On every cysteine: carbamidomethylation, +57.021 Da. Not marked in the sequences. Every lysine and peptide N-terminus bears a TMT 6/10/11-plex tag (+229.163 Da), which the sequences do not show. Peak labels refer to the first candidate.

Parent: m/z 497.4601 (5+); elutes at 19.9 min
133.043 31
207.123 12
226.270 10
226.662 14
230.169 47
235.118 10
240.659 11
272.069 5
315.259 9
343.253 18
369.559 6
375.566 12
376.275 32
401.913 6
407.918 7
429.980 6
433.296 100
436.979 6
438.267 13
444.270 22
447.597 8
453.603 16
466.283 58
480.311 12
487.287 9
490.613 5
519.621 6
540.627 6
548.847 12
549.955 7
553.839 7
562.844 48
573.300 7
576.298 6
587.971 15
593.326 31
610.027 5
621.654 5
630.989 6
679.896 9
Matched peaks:
y1: 376.275
y2: 433.296
y3: 593.326
b1: 343.253
b2: 480.311
b2++: 240.659
b6++: 562.844
b6+++: 375.566
b7+++: 407.918
b8++: 679.896
b8+++: 453.603
b10+++: 549.955
b11+++: 587.971
b12+++: 630.989
y3-NH3: 576.298
b6-H2O++: 553.839
a1: 315.259
internal PH-CO: 207.123
internal PH: 235.118
imm. C(cam): 133.043
cleaved tag: 230.169
Putative peptide: IHTGEKPHECNECGK
Assignment confidence: 0.95
Close rivals: n/a
Modifications: only the fixed ones
Formula: C96[13C]12H174N27[15N]3O32S2
Mass error: -1.0 ppm
Bond coverage: 10 of 14
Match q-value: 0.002
Protein: Zinc finger protein with KRAB and SCAN domains 1 (ZKSCAN1, P17029)
Residues: 426-440
Neutral mass: 2482.264 Da
Order not shown by the fragments: T3-K6, E9-C10

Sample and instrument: The sample is from Homo sapiens. Sample conditions: strain: SaOS-2; material: osteosarcoma cells; tmt mix: MST4 overexpression and empty vector control, three replicates each. Proteins were subjected to digestion with trypsin. Instrument used: Orbitrap Fusion. Fragmentation used: HCD.